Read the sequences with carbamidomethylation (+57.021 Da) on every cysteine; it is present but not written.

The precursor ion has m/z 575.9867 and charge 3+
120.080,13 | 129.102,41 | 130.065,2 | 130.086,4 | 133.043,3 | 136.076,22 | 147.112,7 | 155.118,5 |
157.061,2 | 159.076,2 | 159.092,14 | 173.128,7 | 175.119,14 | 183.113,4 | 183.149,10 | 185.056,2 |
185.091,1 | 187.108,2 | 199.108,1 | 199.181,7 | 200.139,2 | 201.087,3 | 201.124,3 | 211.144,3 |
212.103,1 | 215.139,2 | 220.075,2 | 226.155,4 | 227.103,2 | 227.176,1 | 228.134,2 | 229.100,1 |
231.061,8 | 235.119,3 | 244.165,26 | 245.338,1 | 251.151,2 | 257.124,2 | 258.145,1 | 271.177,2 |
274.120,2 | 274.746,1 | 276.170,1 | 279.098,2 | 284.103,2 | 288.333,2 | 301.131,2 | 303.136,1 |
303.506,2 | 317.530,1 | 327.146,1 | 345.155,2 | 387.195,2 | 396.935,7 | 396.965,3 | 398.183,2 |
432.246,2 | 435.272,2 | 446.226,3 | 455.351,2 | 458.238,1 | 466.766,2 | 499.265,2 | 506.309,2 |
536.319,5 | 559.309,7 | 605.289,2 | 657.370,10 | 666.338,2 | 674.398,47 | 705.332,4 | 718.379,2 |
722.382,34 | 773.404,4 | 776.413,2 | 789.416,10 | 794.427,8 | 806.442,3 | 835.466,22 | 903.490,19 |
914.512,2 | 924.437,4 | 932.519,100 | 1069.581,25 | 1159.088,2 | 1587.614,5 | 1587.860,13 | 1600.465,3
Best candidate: KAASWIHPLGETFIR
P(correct): 99%
Formula: C81H124N22O20
Calculated monoisotopic mass: 1724.9362 Da
Precursor error: +1.2 ppm
Matched intensity: 47%
Cleavages seen: 9 of 14
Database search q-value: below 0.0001
From protein: Small ribosomal subunit protein eS1 (G4M051)
Protein's organism: Schistosoma mansoni
Marked peaks: 932.519 y(8), 722.382 y(6), 1069.581 y(9), 835.466 y(7), 175.119 y(1), 159.092 imm W, 120.080 imm F, 183.149 int. PL-CO, 657.370 b(6), 794.427 b(7), 536.319 y(4), 183.113 b(2)-NH3, 235.119 int. HP, 211.144 int. PL, 914.512 y(8)-H2O, 271.177 b(3), 200.139 b(2), 466.766 y(8)++, 435.272 y(3), 159.076 int. AS, 776.413 b(14)++, 251.151 int. IH, 345.155 int. ASW, 274.120 int. SW, 458.238 int. ASWI, 327.146 int. ASW-H2O
Likely interfering peptide: FKEIAEAYDVLSDPK, charge 3, m/z 575.63; its peaks: 147.112 y(1), 244.165 y(2), 276.170 b(2), 446.226 y(4), 559.309 y(5), 718.379 b(6), 773.404 y(7), 789.416 b(7)

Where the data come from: The biological source of the sample is Schistosoma mansoni. Experimental condition: material: esophageal fragment; time: adult, 45 days after mouse infection. Digest: trypsin.